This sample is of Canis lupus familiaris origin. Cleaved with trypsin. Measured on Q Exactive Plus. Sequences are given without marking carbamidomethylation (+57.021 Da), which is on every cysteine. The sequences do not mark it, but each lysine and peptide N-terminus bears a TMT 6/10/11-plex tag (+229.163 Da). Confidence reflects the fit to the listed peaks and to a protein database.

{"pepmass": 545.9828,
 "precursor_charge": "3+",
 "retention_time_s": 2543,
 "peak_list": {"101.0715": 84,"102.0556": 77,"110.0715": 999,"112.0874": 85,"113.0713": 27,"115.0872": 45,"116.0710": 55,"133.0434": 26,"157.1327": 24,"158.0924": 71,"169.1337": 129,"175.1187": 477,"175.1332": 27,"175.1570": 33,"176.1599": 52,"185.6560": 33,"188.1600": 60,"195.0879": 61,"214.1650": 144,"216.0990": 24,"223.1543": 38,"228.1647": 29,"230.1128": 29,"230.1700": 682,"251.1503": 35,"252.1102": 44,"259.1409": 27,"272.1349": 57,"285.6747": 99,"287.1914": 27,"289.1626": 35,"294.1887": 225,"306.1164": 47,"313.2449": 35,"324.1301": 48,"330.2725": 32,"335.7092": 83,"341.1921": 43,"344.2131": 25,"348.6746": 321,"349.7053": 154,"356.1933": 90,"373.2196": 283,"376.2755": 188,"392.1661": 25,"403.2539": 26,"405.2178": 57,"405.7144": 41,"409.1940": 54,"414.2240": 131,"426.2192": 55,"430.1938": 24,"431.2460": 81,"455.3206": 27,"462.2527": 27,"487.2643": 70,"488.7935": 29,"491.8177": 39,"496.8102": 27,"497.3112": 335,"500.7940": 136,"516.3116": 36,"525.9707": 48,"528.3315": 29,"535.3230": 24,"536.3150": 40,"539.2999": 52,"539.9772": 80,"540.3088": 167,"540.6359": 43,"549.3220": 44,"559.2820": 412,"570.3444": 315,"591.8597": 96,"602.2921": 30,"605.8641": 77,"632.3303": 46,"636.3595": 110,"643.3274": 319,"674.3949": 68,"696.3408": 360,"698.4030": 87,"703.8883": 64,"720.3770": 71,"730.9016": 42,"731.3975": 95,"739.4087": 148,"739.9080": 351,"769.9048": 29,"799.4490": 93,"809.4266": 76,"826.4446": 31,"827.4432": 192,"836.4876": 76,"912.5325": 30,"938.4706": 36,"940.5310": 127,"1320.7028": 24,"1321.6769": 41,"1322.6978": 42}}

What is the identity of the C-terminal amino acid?
Arginine (R).

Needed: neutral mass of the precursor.
1634.927 Da, calculated as (m/z − 1.00728) × 3.

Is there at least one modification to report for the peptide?
Nope.

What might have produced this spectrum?
GGSPDKPLHNR
Estimated confidence: secure
Alternative assignments: -

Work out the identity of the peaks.
110.0715 H immonium; 112.0874 R-NH3 immonium; 158.0924 y_1-NH3; 175.1187 y_1; 230.1700 tag ion; 272.1349 y_2-NH3; 287.1914 b_1; 289.1626 y_2; 344.2131 b_2; 403.2539 a_3; 409.1940 y_3-NH3; 426.2192 y_3; 431.2460 b_3; 488.7935 y_6-NH3 2+; 497.3112 y_6 2+; 500.7940 b_6 2+; 539.2999 y_4; 539.9772 prec-H2O 3+; 540.3088 prec-NH3 3+; 549.3220 b_7 2+; 570.3444 int PDK; 605.8641 b_8 2+; 636.3595 y_5; 643.3274 b_5; 674.3949 b_9 2+

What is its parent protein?
Secretogranin-3 (SCG3, A0A8C0TMW7), residues 142 to 152 (shared; other genes: 3).

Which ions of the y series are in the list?
y1, y2, y3, y4, y5 and y6.